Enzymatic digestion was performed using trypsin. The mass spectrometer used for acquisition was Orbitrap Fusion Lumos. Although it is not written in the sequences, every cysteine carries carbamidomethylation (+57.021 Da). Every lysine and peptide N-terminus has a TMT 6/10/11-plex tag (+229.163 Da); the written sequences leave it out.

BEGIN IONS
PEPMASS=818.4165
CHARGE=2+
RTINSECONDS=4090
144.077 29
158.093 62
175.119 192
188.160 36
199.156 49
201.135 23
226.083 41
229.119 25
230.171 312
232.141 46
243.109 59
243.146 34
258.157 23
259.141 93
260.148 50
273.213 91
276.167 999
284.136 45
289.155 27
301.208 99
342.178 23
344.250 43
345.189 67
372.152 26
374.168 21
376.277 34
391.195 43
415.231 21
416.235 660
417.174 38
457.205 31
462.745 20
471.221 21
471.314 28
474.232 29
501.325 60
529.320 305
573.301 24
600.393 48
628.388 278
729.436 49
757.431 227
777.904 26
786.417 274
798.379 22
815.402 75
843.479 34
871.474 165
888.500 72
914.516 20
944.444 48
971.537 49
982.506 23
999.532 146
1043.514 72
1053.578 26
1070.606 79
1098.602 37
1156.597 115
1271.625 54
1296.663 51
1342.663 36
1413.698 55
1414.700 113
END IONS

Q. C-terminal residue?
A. Arginine, written R.

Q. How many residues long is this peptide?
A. 12 residues long.

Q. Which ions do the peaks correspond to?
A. 175.119 y1 +R, 276.167 y2 +T, 391.195 y3 +D, 301.208 b1 +A, 416.235 b2 +D, 529.320 b3 +I, 628.388 b4 +V, 757.431 b5 +E, 871.474 b6 +N, 999.532 b7 +Q, 1098.602 b8 +V, 158.093 y1-NH3, 258.157 y2-H2O, 259.141 y2-NH3, 374.168 y3-NH3, 474.232 y4-CH4SO, 573.301 y5-CH4SO, 815.402 y7-CH4SO, 944.444 y8-CH4SO, 1043.514 y9-CH4SO, 1156.597 y10-CH4SO, 1271.625 y11-CH4SO, 982.506 b7-NH3, 1296.663 b10-CH4SO, 1342.663 b10-H2O, 273.213 a1, 501.325 a3, 600.393 a4, 729.436 a5, 843.479 a6, 971.537 a7, 1070.606 a8, 786.417 parent-CH4SO^2, 229.119 int. DI, 243.109 int. NQ, 342.178 int. NQV, 372.152 int. ENQ, 471.221 int. VENQ, 230.171 whole tag

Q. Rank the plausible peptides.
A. {"ADIVENQVM[Oxidation]DTR": "firm, 99%"}